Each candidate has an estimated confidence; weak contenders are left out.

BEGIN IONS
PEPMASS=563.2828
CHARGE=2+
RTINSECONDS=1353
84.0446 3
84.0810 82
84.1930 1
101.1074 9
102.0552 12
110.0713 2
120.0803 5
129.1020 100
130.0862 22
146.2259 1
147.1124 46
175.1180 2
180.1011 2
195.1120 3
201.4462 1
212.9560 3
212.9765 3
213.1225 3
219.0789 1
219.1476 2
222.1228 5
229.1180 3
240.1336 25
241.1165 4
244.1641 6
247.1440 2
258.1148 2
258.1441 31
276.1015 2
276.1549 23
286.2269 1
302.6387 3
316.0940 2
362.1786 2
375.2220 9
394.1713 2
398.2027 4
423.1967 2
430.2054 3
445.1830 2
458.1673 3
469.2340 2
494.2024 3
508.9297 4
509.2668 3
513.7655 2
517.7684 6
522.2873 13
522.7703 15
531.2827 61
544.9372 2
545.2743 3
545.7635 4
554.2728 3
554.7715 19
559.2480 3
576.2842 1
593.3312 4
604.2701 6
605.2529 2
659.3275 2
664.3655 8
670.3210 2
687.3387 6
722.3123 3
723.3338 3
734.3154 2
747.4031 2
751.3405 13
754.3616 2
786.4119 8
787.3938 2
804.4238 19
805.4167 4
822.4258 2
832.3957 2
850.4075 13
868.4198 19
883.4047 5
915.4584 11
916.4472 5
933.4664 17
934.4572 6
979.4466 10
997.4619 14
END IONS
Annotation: y1 +K 147.1124, y2 +E 276.1549, y3 +V 375.2220, y4 +F 522.2873, y5 +A 593.3312, y6 +A 664.3655, y8 +GM[Oxidation] 868.4198, y9 +E 997.4619, b2 +KE 258.1441, b6 604.2701, b6^2 302.6387, b7 +F 751.3405, b8 +V 850.4075, b9 +E 979.4466, y1-H2O 129.1020, y1-NH3 130.0862, y7-CH4SO 747.4031, y8-CH4SO 804.4238, y9-CH4SO 933.4664, b2-H2O 240.1336, b2-NH3 241.1165, b4-CH4SO 398.2027, b5-H2O^2 258.1148, b7-CH4SO 687.3387, b7-NH3 734.3154, b8-CH4SO 786.4119, b8-H2O 832.3957, b9-CH4SO 915.4584, a1 101.1074, parent-CH4SO^2 531.2827, parent-H2O^2 554.2728, parent-NH3^2 554.7715, int(GM[Oxidation]A) 276.1015, immonium E-H2O 84.0446, immonium K-NH3 84.0810, immonium E 102.0552, immonium F 120.0803
Top hit: KEGM[Oxidation]AAFVEK
Certainty: secure, 99%
Modified residues: oxidation on M4 | Molecular formula: C49H80N12O16S | Calculated mass: 1124.5536 Da | Precursor mass error: -2.3 ppm | Matched intensity: 82% | Cleavages seen: 8 of 9 | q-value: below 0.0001 | Protein's organism: Bos taurus | Residues the ladder does not order: G3-M4

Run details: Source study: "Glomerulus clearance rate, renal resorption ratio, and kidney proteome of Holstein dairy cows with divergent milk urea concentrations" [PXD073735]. Organism: Bos taurus. Experimental condition: strain: German Holstein; material: kidney cortex and medulla; medium: total mixed ration, 15% crude protein. The proteins were cleaved with trypsin. Data were collected on Q Exactive HF.